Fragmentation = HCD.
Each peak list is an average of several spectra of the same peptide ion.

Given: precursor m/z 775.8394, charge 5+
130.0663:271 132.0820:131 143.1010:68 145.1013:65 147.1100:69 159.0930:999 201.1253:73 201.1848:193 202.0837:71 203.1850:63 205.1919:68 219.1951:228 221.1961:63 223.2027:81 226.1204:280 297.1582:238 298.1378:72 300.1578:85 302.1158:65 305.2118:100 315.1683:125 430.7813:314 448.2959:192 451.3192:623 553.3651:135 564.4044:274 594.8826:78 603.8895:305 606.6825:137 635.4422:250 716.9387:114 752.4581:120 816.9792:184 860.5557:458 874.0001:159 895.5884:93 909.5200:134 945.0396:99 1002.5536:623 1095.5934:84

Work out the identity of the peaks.
ion	m/z
y1 +K[iTRAQ8plex]	451.3192
y2 +I	564.4044
y3 +A	635.4422
y5 +PQ	860.5557
y5 2+	430.7813
b3 +[iTRAQ8plex]-TGK[iTRAQ8plex]	895.5884
b3 2+	448.2959
b5 2+ +PI	553.3651
b6 2+ +T	603.8895
b8 2+ +PE	716.9387
b9 2+ +A	752.4581
b10 2+ +E	816.9792
b11 2+ +N	874.0001
b12 2+ +A	909.5200
b13 2+ +A	945.0396
b14 2+ +D	1002.5536
b15 2+ +W	1095.5934
b6-H2O 2+	594.8826
int. SL	201.1253
int. NS	202.0837
int. PQ	226.1204
int. PQA	297.1582
int. PEA	298.1378
int. LAD	300.1578
int. DW	302.1158
int. LNS	315.1683
immonium W	159.0930
tag ion	305.2118

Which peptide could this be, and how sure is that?
[iTRAQ8plex]-TGK[iTRAQ8plex]PITPEAENAADWVLNSLADLPQAIK[iTRAQ8plex], 99%

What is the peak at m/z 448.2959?
You are looking at b3 2+ at m/z 448.2959, which corresponds to the first 3 residues (TGK), charge 2+.

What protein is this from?
D-glycero-beta-D-manno-heptose-1,7-bisphosphate 7-phosphatase (gmhB, P63228), residues 157 to 184.

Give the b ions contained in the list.
b3, b5, b6, b8, b9, b10, b11, b12, b13, b14 and b15.

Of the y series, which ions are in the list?
y1, y2, y3 and y5.